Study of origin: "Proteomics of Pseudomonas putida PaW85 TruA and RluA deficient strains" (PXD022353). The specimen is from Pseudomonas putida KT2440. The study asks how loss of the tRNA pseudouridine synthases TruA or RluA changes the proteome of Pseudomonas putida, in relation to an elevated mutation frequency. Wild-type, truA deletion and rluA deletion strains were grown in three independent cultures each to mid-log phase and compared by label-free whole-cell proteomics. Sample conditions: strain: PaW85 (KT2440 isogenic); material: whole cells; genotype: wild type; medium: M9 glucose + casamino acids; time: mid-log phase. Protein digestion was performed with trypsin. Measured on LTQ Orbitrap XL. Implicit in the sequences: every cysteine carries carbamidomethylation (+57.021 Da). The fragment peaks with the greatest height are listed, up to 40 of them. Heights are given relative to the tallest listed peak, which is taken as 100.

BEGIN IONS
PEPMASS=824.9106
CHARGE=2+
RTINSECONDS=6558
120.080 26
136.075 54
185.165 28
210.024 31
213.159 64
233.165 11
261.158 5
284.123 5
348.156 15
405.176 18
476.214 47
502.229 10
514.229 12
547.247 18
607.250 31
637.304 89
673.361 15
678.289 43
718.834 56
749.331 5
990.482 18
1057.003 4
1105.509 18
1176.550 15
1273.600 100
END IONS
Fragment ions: 673.361 -> y6, 990.482 -> y9 +STE, 1105.509 -> y10 +D, 1176.550 -> y11 +A, 1273.600 -> y12 +P, 637.304 -> y12++, 718.834 -> y13++ +Y, 213.159 -> b2 +VL, 185.165 -> a2, 284.123 -> int PAD, 136.075 -> immonium Y
Best hit: VLYPADSTEAGQELR
Est. probability: 0.90
Formula: C71H113N19O26 | Theoretical neutral mass: 1647.8104 Da | Error: -2.3 ppm | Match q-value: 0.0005 | Organism: Pseudomonas putida | Order taken from the database: V1-L2, S7-E9, A10-R15